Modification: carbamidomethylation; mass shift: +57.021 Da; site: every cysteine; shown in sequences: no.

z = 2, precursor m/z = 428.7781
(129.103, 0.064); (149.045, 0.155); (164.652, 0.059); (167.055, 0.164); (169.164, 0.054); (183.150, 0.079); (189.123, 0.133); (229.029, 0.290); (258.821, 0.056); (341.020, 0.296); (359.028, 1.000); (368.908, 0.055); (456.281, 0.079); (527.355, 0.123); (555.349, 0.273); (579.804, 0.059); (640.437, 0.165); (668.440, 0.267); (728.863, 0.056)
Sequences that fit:
- KVDLVLLG, probability 0.90
PTMs: none
Monoisotopic mass: 855.5430 Da
Mass error: -1.5 ppm
Matched intensity: 30%
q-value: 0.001
Species: Homo sapiens
Order not shown by the fragments: K1-L4, L7-G8
What each peak is:
* 189.12 = y2
* 456.28 = b4
* 555.35 = b5
* 668.44 = b6
* 527.36 = a5
* 640.44 = a6

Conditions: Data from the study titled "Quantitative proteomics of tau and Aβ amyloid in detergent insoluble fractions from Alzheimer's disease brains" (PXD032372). Derived from Homo sapiens. Recorded for this sample: material: frontal cortex; clinical group: Alzheimer's disease. The protease here was Lys-N. How were the spectra acquired? On Orbitrap Eclipse, using HCD.